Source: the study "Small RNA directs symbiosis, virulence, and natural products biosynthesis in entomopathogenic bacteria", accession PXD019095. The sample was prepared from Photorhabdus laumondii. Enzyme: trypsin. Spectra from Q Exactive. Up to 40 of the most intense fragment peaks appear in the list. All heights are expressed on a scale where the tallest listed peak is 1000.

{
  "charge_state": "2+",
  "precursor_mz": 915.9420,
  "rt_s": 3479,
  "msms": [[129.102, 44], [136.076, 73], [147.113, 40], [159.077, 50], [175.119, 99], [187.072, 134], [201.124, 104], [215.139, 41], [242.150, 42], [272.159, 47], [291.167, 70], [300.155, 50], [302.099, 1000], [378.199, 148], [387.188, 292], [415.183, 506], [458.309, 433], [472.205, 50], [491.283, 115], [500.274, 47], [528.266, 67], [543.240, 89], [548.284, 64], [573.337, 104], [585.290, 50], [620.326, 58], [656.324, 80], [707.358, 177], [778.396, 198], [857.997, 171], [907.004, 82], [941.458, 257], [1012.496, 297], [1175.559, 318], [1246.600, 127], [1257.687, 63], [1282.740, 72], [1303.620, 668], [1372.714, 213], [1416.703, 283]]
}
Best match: DADIIGAYAYASELSSGK
Match confidence: secure, 99%
PTMs: none
Molecular formula: C80H123N19O30
Calculated mass: 1829.8683 Da
Intensity explained: 78%
Backbone bonds with an ion: 15 of 17
From protein: Phosphopentomutase (deoB, Q7N931)
Position in protein: 79-96
Neutral mass: 1829.869 Da
Residues whose order the peaks leave open: D1-A2, S16-G17
Identified fragments:
129.102	y1-H2O
136.076	imm Y
147.113	y1
159.077	a2
187.072	b2
201.124	int(LS)
242.150	int(IGA)
291.167	y3
300.155	int(ADI)
302.099	b3
378.199	y4
387.188	a4
415.183	b4
491.283	y5
500.274	a5
528.266	b5
585.290	b6
620.326	y6
656.324	b7
707.358	y7
778.396	y8
941.458	y9
1012.496	y10
1175.559	y11
1246.600	y12
1303.620	y13
1416.703	y14